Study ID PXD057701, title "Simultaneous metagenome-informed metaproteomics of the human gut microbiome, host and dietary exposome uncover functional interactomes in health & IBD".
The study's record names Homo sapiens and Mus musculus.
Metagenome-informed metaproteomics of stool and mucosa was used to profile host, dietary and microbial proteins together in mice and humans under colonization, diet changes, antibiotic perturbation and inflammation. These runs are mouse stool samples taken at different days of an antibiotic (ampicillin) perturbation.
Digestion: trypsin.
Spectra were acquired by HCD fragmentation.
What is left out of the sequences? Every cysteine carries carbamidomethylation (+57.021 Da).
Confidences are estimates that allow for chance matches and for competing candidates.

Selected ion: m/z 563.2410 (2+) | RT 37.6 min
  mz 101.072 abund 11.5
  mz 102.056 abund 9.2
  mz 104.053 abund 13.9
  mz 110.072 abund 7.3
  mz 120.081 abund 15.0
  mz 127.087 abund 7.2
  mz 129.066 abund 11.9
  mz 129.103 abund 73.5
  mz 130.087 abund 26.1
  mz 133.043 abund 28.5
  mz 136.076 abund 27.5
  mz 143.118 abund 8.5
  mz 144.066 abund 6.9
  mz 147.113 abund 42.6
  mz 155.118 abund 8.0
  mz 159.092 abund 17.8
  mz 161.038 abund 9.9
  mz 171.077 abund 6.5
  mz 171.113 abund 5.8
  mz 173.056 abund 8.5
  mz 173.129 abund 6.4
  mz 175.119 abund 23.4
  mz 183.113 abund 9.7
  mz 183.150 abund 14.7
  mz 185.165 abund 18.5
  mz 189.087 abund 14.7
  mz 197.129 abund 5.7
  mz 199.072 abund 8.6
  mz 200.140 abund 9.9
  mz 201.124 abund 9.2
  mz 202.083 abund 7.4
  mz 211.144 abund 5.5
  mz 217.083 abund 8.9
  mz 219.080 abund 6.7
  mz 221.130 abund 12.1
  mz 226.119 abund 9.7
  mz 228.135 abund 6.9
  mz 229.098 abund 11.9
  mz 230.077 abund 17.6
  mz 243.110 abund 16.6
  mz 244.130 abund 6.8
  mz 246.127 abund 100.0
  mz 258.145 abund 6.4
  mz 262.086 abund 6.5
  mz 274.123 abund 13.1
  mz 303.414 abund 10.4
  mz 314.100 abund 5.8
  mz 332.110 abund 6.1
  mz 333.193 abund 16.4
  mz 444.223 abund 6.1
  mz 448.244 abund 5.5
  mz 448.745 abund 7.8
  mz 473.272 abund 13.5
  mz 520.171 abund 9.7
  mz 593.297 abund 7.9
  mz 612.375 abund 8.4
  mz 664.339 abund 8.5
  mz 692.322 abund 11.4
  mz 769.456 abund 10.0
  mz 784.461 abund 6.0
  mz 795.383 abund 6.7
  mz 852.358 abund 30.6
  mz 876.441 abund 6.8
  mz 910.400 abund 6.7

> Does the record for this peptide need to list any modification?
None to report.

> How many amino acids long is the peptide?
Residue count: 8.

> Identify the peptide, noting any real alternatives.
CICTEEWK (prob. 95%)

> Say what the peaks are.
{"y1": 147.113, "y2": 333.193, "y5": 692.322, "y6": 852.358, "b2": 274.123, "y1-H2O": 129.103, "y1-NH3": 130.087, "y3-H2O": 444.223, "a1": 133.043, "a2": 246.127, "internal-CTEE": 520.171, "immonium E": 102.056, "immonium W": 159.092}

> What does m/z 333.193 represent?
The peak at m/z 333.193 belongs to y2, i.e. the last 2 residues (WK), charge 1+.

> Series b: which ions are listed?
b2.